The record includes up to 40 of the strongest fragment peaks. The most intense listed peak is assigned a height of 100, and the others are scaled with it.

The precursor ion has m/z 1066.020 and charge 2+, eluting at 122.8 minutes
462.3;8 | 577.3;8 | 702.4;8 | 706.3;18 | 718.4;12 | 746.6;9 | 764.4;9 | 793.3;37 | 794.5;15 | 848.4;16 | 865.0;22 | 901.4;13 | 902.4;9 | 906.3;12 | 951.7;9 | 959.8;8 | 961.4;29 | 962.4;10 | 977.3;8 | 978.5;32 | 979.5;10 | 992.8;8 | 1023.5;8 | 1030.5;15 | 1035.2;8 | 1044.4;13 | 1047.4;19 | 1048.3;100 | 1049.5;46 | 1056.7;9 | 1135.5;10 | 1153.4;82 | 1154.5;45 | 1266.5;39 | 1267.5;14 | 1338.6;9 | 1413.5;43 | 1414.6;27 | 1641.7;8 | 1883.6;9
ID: VDYLNLFISC(cam)LSEDDVTK, 99%
Modifications: carbamidomethylation on C10
Elemental formula: C94H147N21O33S
Bonds covered: 8 of 17
Protein match: Elongator complex protein 1 (IKI3, Q06706)
Protein positions: 797-814
Protein's organism: Saccharomyces cerevisiae
Neutral mass: 2130.025 Da
Fragment annotation: 1048.3 (y9-H2O or b9-NH3) | 1153.4 (y10) | 1154.5 (y10 M+1) | 1413.5 (y12) | 1266.5 (y11) | 793.3 (y7) | 978.5 (b8) | 961.4 (b8-NH3) | 1414.6 (y12 M+1) | 1047.4 (b9-H2O) | 706.3 (y6) | 848.4 (b7-NH3) | 794.5 (y7 M+1) | 1267.5 (y11 M+1) | 718.4 (b6) | 906.3 (y8) | 1135.5 (y10-H2O) | 979.5 (b8 M+1) | 962.4 (b8-NH3 M+1) | 1338.6 (b11) | 1883.6 (b16) | 1056.7 (precursor-H2O^2) | 462.3 (y4) | 1641.7 (a14)

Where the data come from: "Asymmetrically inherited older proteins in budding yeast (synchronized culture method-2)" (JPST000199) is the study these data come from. The origin of the sample is Saccharomyces cerevisiae. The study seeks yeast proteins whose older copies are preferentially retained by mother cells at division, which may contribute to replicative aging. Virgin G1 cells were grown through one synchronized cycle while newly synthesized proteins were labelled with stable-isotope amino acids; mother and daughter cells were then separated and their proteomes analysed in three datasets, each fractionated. Sample details: run type: fraction series; material: daughter cells; time: one synchronized cell cycle from virgin G1 cells; fraction: 1. The proteins had been digested by trypsin. Acquisition was done on LTQ Orbitrap. Expect fragment mass errors of up to 0.5 m/z.